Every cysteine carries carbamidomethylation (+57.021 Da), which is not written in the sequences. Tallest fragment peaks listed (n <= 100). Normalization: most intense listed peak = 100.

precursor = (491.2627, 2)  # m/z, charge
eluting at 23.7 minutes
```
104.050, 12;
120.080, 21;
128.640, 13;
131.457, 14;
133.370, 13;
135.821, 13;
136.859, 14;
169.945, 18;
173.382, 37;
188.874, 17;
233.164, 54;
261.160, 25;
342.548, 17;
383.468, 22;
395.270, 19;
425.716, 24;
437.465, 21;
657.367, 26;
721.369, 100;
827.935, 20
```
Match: LFTQGM[+15.9949]IR (prob. 60%)
Fragment annotation: y6 (721.369) | a2 (233.164) | y6-CH4SO (657.367) | b2 (261.160) | y7-H2O++ (425.716) | immonium F (120.080) | immonium M (104.050)

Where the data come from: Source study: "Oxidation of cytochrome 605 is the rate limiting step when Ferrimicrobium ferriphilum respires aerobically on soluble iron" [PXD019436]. Origin (species): Ferrimicrobium acidiphilum DSM 19497. Conditions of this sample: strain: DSM 19497; material: cells. Digestion: trypsin. The spectra come from Orbitrap Fusion, and fragmentation was by HCD.